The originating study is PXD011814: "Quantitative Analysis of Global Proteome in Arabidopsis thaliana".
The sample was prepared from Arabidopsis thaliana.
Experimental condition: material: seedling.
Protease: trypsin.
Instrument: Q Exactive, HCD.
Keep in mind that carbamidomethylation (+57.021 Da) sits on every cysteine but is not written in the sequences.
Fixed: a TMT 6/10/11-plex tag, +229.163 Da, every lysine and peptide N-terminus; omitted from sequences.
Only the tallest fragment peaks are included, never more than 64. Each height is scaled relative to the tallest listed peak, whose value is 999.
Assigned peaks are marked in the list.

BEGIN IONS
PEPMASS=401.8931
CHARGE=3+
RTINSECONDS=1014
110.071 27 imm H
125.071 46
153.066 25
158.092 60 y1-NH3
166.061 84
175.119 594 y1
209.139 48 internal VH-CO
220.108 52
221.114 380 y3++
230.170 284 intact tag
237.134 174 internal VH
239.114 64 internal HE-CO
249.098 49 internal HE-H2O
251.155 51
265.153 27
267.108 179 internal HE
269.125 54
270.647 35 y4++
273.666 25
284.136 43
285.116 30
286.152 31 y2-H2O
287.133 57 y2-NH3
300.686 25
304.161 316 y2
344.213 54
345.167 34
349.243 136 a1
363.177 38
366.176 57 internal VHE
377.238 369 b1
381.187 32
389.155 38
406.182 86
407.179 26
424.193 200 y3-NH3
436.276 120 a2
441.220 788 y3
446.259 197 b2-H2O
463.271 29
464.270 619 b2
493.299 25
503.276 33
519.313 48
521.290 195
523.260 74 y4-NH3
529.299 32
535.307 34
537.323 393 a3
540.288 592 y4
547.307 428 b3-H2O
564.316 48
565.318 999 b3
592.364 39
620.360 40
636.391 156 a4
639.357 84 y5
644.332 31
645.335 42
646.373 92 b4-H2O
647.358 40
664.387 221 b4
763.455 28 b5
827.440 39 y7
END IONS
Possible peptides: {"FSTVVHER": "confident, 99%"}
Modified residues: only the fixed ones | Monoisotopic mass: 1202.6611 Da | Error: -3.0 ppm | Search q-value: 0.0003 | Order not fixed by the main ion series: none